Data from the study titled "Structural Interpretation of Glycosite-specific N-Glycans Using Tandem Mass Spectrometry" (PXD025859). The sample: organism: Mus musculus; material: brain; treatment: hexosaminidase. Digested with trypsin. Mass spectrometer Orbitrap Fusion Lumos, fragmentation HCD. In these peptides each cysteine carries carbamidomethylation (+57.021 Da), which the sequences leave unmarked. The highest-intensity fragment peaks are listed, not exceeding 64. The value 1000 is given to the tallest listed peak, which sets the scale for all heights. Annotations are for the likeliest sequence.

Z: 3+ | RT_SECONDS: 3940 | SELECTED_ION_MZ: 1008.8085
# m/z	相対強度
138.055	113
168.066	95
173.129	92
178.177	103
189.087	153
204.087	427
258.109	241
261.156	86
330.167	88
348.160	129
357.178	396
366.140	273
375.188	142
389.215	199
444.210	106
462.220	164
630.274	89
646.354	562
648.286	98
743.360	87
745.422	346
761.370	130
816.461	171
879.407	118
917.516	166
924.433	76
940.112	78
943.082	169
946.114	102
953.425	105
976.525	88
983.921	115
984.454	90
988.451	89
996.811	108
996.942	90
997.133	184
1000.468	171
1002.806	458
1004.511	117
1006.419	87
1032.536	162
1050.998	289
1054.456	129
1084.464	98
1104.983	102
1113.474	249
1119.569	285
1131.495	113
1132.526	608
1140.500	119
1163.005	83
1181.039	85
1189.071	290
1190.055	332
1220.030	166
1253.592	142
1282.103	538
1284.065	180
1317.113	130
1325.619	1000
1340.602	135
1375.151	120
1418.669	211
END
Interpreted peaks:
- y3 +GGK, 261.156
- y5 +GA, 389.215
- y8 +GTV, 646.354
- y9 +V, 745.422
- y10 +A, 816.461
- y11 +T, 917.516
- y12 +D, 1032.536
- y13 +S, 1119.569
- y19++, 879.407
- y21++ +LE, 1000.468
- y22++ +T, 1050.998
- y23++ +Y, 1132.526
- y24++ +I, 1189.071
- y25++ +E, 1253.592
- y26++ +G, 1282.103
- y27++ +S, 1325.619
- y28++ +V, 1375.151
- y29++ +S, 1418.669
- y29+++, 946.114
- b2 +ST, 189.087
- b4 +SV, 375.188
- b5 +S, 462.220
- b7 +GE, 648.286
- b8 +I, 761.370
- b9 +Y, 924.433
- b18++, 953.425
- b19++ +S, 996.942
- b20++ +D, 1054.456
- b21++ +T, 1104.983
- b22++ +A, 1140.500
- y27-NH3++, 1317.113
- b3-H2O, 258.109
- b4-H2O, 357.178
- b5-H2O, 444.210
- b7-H2O, 630.274
- b8-H2O, 743.360
- b22-H2O++, 1131.495
- b23-H2O++, 1181.039
- precursor-H2O+++, 1002.806
Top candidate: STSVSGEIYTLEHNDGSQSDTAVGTVGAGGK
Certainty: 0.99
PTMs: none
Elemental formula: C124H198N36O52
Calculated mass: 3023.3956 Da
Precursor error: +2.7 ppm
Explained intensity: 70%
Backbone bonds with an ion: 18 of 30
Organism: Mus musculus
Neutral mass: 3023.404 Da
Stretches of unproven order: S1-T2, L11-E12, H13-Q18, G24-V26, G27-A28, G29-K31